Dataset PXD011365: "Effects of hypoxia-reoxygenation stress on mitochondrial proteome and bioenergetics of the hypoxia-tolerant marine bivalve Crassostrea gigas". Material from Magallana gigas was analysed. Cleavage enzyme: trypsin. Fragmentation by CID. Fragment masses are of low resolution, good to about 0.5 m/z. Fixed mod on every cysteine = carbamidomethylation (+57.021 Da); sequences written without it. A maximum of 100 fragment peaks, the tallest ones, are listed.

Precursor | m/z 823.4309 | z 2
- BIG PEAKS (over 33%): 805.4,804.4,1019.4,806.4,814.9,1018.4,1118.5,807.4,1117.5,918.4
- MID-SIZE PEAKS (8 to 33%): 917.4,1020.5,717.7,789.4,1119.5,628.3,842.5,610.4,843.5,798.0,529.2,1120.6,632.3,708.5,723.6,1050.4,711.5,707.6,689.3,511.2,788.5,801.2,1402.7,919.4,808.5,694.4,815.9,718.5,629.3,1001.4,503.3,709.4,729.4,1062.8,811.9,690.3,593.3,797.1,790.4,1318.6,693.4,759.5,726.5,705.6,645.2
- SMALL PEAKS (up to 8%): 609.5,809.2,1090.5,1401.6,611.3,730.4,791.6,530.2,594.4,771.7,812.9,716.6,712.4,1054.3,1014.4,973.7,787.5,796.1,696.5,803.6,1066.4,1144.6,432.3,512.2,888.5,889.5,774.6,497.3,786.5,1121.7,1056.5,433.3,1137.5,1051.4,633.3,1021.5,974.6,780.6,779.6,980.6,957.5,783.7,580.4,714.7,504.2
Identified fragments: 432.3 y3, 503.3 y4, 511.2 b5-H2O, 529.2 b5, 610.4 b6-H2O, 628.3 b6, 629.3 b6 M+1, 632.3 y5, 633.3 y5 M+1, 689.3 y6, 729.4 b7, 804.4 y7, 842.5 b8, 917.4 y8, 957.5 b9, 1001.4 y9-NH3, 1014.4 b10, 1018.4 y9, 1117.5 y10
Putative IDs:
* LSQSLVTLN(deam)GEAWAR 0.99
Modifications: deamidation on N9
Calculated monoisotopic mass: 1644.8471 Da
Bonds covered: 8 of 14
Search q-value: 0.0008
Order taken from the database: L1-L5, W13-R15